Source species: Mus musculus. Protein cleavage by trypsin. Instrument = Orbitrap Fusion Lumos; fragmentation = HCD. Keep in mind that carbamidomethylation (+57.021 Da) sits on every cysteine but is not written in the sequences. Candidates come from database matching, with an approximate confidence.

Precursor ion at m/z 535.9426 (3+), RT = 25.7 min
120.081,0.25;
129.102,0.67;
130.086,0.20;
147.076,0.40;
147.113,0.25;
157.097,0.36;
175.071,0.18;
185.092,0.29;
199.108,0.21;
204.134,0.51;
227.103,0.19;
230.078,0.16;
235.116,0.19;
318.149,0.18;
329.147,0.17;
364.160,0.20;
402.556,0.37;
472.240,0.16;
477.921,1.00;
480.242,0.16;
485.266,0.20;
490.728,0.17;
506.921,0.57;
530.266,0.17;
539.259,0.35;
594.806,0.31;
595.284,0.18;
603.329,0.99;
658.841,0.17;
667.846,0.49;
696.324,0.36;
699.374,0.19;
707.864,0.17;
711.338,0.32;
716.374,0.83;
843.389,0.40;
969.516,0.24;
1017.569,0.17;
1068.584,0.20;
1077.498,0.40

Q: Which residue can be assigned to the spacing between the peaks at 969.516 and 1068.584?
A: A residue mass of 99.068, that of valine (V), matches the observed gap of 99.068.

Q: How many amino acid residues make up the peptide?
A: Residue count: 15.

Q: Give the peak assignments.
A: y1-H2O 129.102 | y1-NH3 130.086 | a2 147.076 | y1 147.113 | internal SP-CO 157.097 | b2 175.071 | internal SP 185.092 | internal PE-CO 199.108 | y2 204.134 | internal PE 227.103 | internal PEH 364.160 | y13^3 477.921 | y9^2 485.266 | precursor-NH3^3 530.266 | y11-NH3^2 594.806 | y11^2 603.329 | y12-H2O^2 658.841 | y12^2 667.846 | y7 699.374 | y13-NH3^2 707.864 | y13^2 716.374 | y9 969.516 | y10 1068.584

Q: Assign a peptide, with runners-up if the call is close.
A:
#1 SSPEHVNRPINGNGK (99%)